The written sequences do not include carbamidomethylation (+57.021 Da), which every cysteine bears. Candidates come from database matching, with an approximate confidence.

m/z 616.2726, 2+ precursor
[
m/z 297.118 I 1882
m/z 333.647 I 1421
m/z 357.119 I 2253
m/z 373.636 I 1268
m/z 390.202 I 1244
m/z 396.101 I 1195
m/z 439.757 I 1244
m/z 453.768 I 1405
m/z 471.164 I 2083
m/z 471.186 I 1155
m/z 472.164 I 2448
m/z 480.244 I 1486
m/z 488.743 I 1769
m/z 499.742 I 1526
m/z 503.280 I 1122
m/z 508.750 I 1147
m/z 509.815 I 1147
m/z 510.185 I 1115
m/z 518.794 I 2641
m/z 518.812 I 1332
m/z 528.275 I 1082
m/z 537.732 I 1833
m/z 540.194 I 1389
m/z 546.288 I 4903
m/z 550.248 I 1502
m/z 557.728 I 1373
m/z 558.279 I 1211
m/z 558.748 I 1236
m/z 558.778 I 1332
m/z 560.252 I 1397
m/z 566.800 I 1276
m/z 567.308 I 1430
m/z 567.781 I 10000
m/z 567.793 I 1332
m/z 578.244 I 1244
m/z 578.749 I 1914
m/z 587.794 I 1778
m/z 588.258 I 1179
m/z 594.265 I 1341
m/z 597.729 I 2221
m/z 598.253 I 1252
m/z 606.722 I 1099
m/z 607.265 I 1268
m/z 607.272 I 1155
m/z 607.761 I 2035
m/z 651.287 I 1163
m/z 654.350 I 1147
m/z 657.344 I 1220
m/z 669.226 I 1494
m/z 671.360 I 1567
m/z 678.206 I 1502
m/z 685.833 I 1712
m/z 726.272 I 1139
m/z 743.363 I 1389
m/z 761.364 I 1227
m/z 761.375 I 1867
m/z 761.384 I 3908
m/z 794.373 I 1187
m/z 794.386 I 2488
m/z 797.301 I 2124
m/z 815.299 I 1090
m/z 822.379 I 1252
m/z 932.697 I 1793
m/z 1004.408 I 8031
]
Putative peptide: GGLY[+79.9663]SQEQAAK
Certainty: 90%
Competing matches: none
Modifications: phosphorylation on Y4
Formula: C49H79N14O21P
Theoretical neutral mass: 1230.5282 Da
Precursor error: +2.0 ppm
Explained intensity: 25%
Bond coverage: 4 of 10
Protein match: Guanine nucleotide-binding protein-like 3-like protein (GNL3L, Q9NVN8)
Location: 376-386
Precursor neutral mass: 1230.531 Da
Order not fixed by the main ion series: G1-L3, S5-Q6, Q8-K11
Ions assigned: b4 = 471.164 | y5-H2O = 528.275 | y5 = 546.288 | y9-H2O²⁺ = 550.248 | y10-H2O²⁺ = 578.749 | parent-H2O²⁺ = 607.265 | parent-NH3²⁺ = 607.761 | b6-NH3 = 669.226 | y7-H2O = 743.363 | y7 = 761.375 | b7 = 815.299 | y8 = 1004.408

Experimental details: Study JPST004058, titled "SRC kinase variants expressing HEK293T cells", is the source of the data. Biological source: Homo sapiens. Recorded for this sample: strain: HEK293T; material: cell lysate; extract: TiO2 phosphopeptide enrichment. enzyme=trypsin.